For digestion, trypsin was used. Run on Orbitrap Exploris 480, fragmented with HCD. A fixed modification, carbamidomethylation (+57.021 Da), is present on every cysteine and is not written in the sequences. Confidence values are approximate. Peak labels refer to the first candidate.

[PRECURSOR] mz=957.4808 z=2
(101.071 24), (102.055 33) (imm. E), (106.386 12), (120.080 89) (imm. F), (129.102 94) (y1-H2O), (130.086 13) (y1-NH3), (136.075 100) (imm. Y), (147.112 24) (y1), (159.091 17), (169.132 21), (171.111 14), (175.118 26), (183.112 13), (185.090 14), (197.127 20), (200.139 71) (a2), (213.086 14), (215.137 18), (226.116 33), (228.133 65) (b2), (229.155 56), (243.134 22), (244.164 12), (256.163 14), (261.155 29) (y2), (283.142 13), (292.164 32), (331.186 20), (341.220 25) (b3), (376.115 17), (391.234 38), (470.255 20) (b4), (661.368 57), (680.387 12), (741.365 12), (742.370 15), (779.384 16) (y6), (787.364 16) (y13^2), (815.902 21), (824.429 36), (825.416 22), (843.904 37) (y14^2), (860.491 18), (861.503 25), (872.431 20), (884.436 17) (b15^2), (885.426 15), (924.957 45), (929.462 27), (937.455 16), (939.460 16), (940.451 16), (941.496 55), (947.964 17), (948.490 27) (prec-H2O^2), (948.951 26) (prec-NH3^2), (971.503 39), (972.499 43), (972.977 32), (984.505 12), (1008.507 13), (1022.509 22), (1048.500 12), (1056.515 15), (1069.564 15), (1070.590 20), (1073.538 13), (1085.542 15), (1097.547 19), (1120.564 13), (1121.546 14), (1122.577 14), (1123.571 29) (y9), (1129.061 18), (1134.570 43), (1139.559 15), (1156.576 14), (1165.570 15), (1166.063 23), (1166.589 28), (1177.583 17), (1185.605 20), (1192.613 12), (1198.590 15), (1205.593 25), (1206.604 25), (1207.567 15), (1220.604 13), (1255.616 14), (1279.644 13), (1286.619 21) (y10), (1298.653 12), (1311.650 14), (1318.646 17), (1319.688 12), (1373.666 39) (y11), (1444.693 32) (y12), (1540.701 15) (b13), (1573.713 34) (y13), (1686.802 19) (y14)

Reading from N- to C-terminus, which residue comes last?
Lysine (K).

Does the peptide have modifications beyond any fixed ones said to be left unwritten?
No, nothing to report.

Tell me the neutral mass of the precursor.
From (m/z − 1.00728) × 2 we get 1912.947 Da.

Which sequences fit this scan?
1. NILEASYDTKFEEINK [very high]

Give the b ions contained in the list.
b2, b3, b4, b13 and b15.

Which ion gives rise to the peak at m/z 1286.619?
m/z 1286.619 is due to y10, that is, the last 10 residues (YDTKFEEINK), charge 1+.